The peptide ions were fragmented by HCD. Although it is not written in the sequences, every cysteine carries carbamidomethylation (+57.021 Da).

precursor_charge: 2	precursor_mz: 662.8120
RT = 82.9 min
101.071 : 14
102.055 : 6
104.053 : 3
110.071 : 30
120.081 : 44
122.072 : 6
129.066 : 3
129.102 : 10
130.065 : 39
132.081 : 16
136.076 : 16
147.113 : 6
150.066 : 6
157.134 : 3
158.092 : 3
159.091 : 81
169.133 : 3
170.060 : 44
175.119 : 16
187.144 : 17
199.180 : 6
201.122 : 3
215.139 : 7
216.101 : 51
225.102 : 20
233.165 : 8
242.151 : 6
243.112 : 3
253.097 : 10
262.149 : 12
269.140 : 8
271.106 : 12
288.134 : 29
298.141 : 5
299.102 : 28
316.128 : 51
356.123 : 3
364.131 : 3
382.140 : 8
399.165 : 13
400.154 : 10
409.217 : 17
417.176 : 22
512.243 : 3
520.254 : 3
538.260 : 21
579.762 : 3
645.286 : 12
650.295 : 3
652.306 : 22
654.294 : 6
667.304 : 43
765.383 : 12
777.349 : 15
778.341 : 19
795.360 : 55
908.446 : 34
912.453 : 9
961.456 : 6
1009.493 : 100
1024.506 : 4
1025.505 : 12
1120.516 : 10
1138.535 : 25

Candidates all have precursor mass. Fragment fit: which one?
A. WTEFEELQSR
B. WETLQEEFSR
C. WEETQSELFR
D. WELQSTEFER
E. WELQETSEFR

Answer: B
Totals of matched b and y ions: 6 for A, 11 for B, 4 for C, 4 for D and 5 for E.

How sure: confident
Peaks accounted for: Imm-Q 101.071 | Imm-E 102.055 | Imm-F 120.081 | y(1)-NH3 158.092 | Imm-W 159.091 | y(1) 175.119 | TL-CO internal 187.144 | TL internal 215.139 | LQ internal 242.151 | y(2) 262.149 | a(2) 288.134 | b(2) 316.128 | b(3)-H2O 399.165 | y(3) 409.217 | b(3) 417.176 | y(4)-H2O 520.254 | y(4) 538.260 | prec-NH3^2+ 654.294 | y(5) 667.304 | y(6)-H2O 777.349 | y(6)-NH3 778.341 | y(6) 795.360 | y(7) 908.446 | y(8) 1009.493 | y(9)-H2O 1120.516 | y(9) 1138.535